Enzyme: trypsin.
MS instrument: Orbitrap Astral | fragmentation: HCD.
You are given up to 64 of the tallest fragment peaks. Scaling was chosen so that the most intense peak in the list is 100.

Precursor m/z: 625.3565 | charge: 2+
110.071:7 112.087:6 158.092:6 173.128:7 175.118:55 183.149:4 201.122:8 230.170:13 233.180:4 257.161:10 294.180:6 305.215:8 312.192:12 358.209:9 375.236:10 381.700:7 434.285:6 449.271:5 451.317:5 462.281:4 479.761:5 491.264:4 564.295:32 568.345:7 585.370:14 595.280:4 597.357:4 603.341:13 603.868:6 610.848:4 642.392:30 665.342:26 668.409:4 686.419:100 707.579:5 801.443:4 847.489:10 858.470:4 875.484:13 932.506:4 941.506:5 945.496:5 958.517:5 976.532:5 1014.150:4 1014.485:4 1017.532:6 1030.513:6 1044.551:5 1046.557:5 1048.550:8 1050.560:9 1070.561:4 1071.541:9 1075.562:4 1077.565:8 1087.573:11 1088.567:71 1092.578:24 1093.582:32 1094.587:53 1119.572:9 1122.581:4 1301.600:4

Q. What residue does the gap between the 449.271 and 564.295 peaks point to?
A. The residue mass of aspartate (D) is 115.027, which matches the gap of 115.024.

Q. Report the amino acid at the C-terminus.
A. Arginine, R.

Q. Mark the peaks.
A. 175.118 (y1), 375.236 (y3), 585.370 (y5), 686.419 (y6), 801.443 (y7), 858.470 (y8), 449.271 (b2), 564.295 (b3), 665.342 (b4), 875.484 (b6), 976.532 (b7), 158.092 (y1-NH3), 257.161 (y2-NH3), 358.209 (y3-NH3), 568.345 (y5-NH3), 668.409 (y6-H2O), 958.517 (b7-H2O), 847.489 (a6), 294.180 (internal TPI-H2O), 312.192 (internal TPI), 112.087 (R-NH3 immonium), 305.215 (tag ion)

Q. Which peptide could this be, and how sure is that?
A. [TMTpro]-SGDTPITVR
Confidence: 99%

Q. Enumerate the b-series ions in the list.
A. b2, b3, b4, b6 and b7.

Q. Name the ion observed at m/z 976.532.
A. It is b7 at m/z 976.532: the first 7 residues (SGDTPIT), charge 1+.

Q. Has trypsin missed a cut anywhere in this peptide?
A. No site was missed.